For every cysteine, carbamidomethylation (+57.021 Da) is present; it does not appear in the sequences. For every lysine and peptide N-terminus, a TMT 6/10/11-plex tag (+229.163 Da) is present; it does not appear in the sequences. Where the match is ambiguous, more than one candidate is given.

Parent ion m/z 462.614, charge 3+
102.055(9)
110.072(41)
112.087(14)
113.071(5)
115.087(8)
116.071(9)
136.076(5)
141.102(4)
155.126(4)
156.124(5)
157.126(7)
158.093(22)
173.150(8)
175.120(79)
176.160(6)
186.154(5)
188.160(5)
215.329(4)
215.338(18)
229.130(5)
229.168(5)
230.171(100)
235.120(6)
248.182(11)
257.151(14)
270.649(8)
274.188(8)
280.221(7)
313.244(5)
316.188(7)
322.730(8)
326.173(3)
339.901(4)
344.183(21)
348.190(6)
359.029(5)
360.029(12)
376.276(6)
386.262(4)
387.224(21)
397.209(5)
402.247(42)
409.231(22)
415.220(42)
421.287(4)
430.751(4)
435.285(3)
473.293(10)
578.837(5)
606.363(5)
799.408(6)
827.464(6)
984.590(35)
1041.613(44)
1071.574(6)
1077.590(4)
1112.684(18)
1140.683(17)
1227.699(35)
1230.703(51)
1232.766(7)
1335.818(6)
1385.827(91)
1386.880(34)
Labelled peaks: {"y1 +R": 175.120, "y4 +GVA": 402.247, "y8": 799.408, "b2^2+ +KG": 322.730, "b4^2+ +PQ": 435.285, "b5 +D": 984.590, "b6 +G": 1041.613, "b7 +V": 1140.683, "b8^2+ +A": 606.363, "y1-17": 158.093, "y2-17": 229.130, "a7": 1112.684, "prec": 1385.827, "imm(R-17)": 112.087, "tag ion": 230.171}
Best hit: KGPQDGVAR
Confidence in the match: 0.99
PTMs: only the fixed ones | Chemical formula: C54[13C]8H106N16[15N]2O17 | Theoretical neutral mass: 1384.8192 Da | Bond coverage: 7 of 8 | Protein: Tetratricopeptide repeat protein 17 (TTC17, Q96AE7) | Position in protein: 812-820 | Protein's organism: Homo sapiens | Measured neutral mass: 1384.820 Da | Stretches of unproven order: P3-Q4

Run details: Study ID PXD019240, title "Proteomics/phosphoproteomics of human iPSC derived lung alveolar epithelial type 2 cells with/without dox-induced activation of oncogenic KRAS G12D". Source organism: Homo sapiens. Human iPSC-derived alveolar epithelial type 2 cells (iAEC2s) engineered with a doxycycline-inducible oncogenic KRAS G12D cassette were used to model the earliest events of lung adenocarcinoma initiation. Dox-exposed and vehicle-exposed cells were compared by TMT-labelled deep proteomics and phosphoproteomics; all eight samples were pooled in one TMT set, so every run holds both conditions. The sample: strain: iPSC line with NKX2-1 GFP and SFTPC tdTomato reporters; material: iPSC-derived alveolar epithelial type 2 cells; genotype: doxycycline-inducible KRAS G12D in AAVS1; extract: whole proteome; tmt mix: doxycycline vs vehicle. The peptides come from proteins digested with trypsin. Instrument: Q Exactive HF-X. Fragment m/z values are singly charged equivalents where a charge could be assigned, and as recorded otherwise.